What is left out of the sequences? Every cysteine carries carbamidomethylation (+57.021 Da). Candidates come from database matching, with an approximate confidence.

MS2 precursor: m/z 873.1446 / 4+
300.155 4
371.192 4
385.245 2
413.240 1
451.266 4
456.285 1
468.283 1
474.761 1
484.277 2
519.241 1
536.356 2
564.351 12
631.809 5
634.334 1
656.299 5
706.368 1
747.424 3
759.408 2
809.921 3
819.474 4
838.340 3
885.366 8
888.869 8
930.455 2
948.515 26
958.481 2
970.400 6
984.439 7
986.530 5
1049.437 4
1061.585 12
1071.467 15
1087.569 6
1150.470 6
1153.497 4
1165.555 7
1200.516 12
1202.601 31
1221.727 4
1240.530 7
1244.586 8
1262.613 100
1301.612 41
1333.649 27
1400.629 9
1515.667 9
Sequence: SILHIPSAELEDSGTYTCN[+0.9840]VTESVNDHQDEK, very strong, 98%
Monoisotopic mass: 3488.5526 Da
Matched intensity: 33%
Bonds covered: 17 of 30
Matched peaks: b9 948.515; y9 1071.467; y10 1200.516; b5 564.351; y13 1515.667; y12 1400.629; y7 885.366; y15++ 888.869; y8 984.439; y20++ 1150.470; y16++ 970.400; y5 656.299; b4 451.266; b8 819.474; y18++ 1049.437; y14++ 838.340; a5 536.356; b9++ 474.761; y4 519.241

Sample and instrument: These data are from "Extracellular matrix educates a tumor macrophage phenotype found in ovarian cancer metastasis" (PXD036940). Taxon: Homo sapiens. Decellularized tissue sections; ECM enriched, solubilized in 8 M urea, reduced, alkylated, Lys-C and trypsin digested; label-free nanoUPLC-MS/MS (Orbitrap), Mascot search. Recorded for this sample: clinical group: ovarian cancer metastasis; extract: ECM enrichment, urea solubilization, trypsin digest. Digestion protease: trypsin. Measured on Q Exactive.